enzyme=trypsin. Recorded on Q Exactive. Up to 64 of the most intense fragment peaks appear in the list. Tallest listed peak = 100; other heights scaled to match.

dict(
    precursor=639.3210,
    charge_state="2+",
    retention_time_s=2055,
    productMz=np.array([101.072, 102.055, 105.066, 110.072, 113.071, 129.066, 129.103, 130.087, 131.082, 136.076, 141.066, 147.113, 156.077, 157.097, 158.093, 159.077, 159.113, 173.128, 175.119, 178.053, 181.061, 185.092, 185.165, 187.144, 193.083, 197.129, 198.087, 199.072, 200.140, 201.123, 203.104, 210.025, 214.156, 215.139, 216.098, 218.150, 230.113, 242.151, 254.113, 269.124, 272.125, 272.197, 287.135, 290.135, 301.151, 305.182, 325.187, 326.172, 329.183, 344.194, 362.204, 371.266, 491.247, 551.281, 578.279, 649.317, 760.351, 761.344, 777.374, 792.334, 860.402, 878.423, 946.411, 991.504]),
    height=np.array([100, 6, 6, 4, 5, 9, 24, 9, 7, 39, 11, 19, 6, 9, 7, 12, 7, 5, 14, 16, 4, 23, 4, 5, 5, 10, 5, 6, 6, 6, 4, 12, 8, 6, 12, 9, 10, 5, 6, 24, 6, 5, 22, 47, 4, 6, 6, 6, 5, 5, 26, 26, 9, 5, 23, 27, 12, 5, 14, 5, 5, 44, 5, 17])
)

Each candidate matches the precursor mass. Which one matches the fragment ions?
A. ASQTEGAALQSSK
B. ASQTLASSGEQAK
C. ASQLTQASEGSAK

C = ASQLTQASEGSAK.

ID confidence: 0.99
Peak identities: 147.113 [y1 +K]; 218.150 [y2 +A]; 305.182 [y3 +S]; 362.204 [y4 +G]; 491.247 [y5 +E]; 578.279 [y6 +S]; 649.317 [y7 +A]; 777.374 [y8 +Q]; 878.423 [y9 +T]; 991.504 [y10 +L]; 159.077 [b2 +AS]; 287.135 [b3 +Q]; 129.103 [y1-H2O]; 130.087 [y1-NH3]; 200.140 [y2-H2O]; 201.123 [y2-NH3]; 344.194 [y4-H2O]; 760.351 [y8-NH3]; 551.281 [y11-H2O²⁺]; 141.066 [b2-H2O]; 269.124 [b3-H2O]; 131.082 [a2]; 198.087 [GSA-H2O internal]; 216.098 [GSA internal]; 301.151 [TQA internal]; 329.183 [SQL internal]; 101.072 [immonium Q]; 102.055 [immonium E]